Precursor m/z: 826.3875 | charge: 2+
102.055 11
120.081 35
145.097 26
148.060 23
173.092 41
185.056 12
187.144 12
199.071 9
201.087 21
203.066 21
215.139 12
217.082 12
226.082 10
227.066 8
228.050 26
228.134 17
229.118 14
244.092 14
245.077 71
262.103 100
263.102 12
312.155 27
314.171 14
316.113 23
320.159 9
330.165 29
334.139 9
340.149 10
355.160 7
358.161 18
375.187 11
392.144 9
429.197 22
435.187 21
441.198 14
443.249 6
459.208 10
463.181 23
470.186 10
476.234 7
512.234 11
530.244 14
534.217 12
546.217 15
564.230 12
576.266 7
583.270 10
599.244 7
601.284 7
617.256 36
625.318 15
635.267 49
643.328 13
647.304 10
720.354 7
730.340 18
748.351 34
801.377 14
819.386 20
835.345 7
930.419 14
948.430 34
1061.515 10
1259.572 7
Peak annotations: y1 at 148.060, y2 at 262.103, y3 at 375.187, y4 at 476.234, b2 at 173.092, b3 at 320.159, b4 at 435.187, b5 at 564.230, b6 at 635.267, b7 at 748.351, b8 at 819.386, b9 at 948.430, b10 at 1061.515, y2-18 at 244.092, y2-17 at 245.077, y3-17 at 358.161, y4-17 at 459.208, b5-18 at 546.217, b6-18 at 617.256, b7-18 at 730.340, b8-18 at 801.377, b9-18 at 930.419, b12-18 at 1259.572, a2 at 145.097, a7 at 720.354, internal-TL-28 at 187.144, internal-DT-18 at 199.071, internal-EA at 201.087, internal-TL at 215.139, internal-DT at 217.082, internal-LN at 228.134, internal-LD at 229.118, internal-FD at 263.102, internal-LDT-18 at 312.155, internal-EAI at 314.171, internal-DEA at 316.113, internal-LDT at 330.165, internal-AFD at 334.139, internal-FDE at 392.144, internal-DEAI at 429.197, internal-LDTL at 443.249, internal-AFDE at 463.181, imm E at 102.055, imm F at 120.081
ID: TAFDEAIAELDTLNE [0.99]
PTMs: none
Calculated mass: 1650.7625 Da
Mass error: -1.2 ppm
Cleavages seen: 13 of 14
Neutral mass: 1650.760 Da

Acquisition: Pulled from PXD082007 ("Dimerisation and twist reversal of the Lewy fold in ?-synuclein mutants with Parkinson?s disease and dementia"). The sample was sourced from Homo sapiens. Sample conditions: material: brain; extract: sarkosyl-insoluble fraction; clinical group: Parkinson's disease; method: label-free LC-MS/MS, Q Exactive Plus. enzyme=trypsin. Fragmentation method: HCD.